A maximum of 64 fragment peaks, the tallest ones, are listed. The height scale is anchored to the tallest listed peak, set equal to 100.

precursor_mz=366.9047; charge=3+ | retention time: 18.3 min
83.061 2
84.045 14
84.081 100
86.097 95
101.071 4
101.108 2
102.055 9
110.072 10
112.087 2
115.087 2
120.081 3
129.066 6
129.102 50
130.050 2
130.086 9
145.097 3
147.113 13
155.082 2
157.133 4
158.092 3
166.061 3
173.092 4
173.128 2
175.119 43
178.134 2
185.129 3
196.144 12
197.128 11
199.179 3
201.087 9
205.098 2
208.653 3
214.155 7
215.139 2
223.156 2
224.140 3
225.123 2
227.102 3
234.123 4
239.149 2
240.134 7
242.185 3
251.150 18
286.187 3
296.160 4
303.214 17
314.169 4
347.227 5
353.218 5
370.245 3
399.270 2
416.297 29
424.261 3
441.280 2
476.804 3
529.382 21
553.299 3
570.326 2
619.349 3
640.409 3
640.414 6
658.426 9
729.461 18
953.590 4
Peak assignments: imm(K-17) 84.081 | imm(L/I) 86.097 | y1 175.119 | y3 416.297 | y4 529.382 | y6 729.461 | y2 303.214 | imm(E-18) 84.045 | y5 658.426 | imm(E) 102.055 | internal AE 201.087 | b2-17 240.134 | y5-18 640.414 | b3-17 353.218 | internal IA-28 157.133 | imm(Q) 101.071 | internal IAE-18 296.160 | internal IAE 314.169 | internal AE-28 173.092 | y2-17 286.187 | b2-18^2+ 120.081 | b3 370.245 | b5-17 553.299 | y1-17 158.092 | y8-18^2+ 476.804 | y3^2+ 208.653 | internal IA 185.129 | internal LK 242.185 | b4 441.280 | a1 101.108 | b2-18 239.149 | b5 570.326 | imm(R-17) 112.087 | y3-17 399.270
Leading candidate: KQIAEILKR
Probability correct: 99%
PTMs: none
Elemental formula: C49H91N15O13
Calculated monoisotopic mass: 1097.6921 Da
Precursor error: +0.2 ppm
Share of listed intensity explained: 69%
Bond coverage: 6 of 8
Organism: Priestia megaterium
Stretches of unproven order: K1-I3

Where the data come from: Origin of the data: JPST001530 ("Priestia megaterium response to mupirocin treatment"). The origin of the sample is Priestia megaterium NBRC 15308 = ATCC 14581. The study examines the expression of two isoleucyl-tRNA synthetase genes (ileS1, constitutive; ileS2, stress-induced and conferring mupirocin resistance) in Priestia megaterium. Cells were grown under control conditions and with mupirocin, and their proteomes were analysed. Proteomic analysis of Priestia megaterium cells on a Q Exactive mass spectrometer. Digestion protease: trypsin. Mass spectrometer: Q Exactive.